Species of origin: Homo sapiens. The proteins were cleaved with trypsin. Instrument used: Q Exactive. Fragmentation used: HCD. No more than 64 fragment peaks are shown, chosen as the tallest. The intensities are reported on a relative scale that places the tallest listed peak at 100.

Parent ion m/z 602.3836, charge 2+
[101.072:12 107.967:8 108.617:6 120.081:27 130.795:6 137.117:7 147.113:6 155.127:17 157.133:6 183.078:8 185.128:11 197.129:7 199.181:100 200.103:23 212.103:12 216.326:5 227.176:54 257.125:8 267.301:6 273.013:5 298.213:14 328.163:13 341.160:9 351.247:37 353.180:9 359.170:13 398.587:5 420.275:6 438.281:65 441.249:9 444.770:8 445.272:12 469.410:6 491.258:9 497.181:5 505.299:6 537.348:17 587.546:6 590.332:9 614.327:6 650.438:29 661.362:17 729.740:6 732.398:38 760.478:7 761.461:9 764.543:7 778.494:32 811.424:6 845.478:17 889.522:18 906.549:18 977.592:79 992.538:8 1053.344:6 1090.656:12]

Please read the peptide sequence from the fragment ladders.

The precursor m/z of 602.3836 at charge 2+ translates to a neutral mass of 1202.753 Da.

y ions in order from the C-terminus, measured from water plus a proton (19.018):
y1 155.127: +136.109 = K(+8.01)
y3 351.247: +196.120 = a gap that fits P + V (order open)
y4 438.281: +87.034 = S
y5 537.348: +99.067 = V
y6 650.438: +113.090 = L/I
y7 778.494: +128.056 = Q
y8 906.549: +128.055 = Q
y9 977.592: +71.043 = A
y10 1090.656: +113.064 = L/I
Intact peptide (MH+) less the final y ion: 113.10 = L/I

The b ions, taken from the N-terminus, build up from a proton (1.007):
b2 227.176: +226.169 = maybe L/I + L/I
b3 298.213: +71.037 = A

Reading, N- to C-terminus: LLAQQLVS[gap 196.120]K(+8.01) (unresolved stretches are given as masses). Any L could be I.

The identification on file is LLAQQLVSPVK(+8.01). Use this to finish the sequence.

196.120 = PV (calculated 196.121)
Its calculated mass is 1202.748 Da, and the precursor gives 1202.753.

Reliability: 0.99
Peak annotations: 155.127: y1 | 351.247: y3 | 438.281: y4 | 537.348: y5 | 650.438: y6 | 778.494: y7 | 906.549: y8 | 977.592: y9 | 1090.656: y10 | 227.176: b2 | 298.213: b3 | 137.117: y1-18 | 420.275: y4-18 | 760.478: y7-18 | 761.461: y7-17 | 889.522: y8-17 | 444.770: y8-18(2+) | 445.272: y8-17(2+) | 199.181: a2 | 157.133: int LA-28 | 185.128: int LA | 197.129: int PV | 200.103: int AQ | 257.125: int QQ | 328.163: int AQQ | 441.249: int LAQQ | 101.072: immonium Q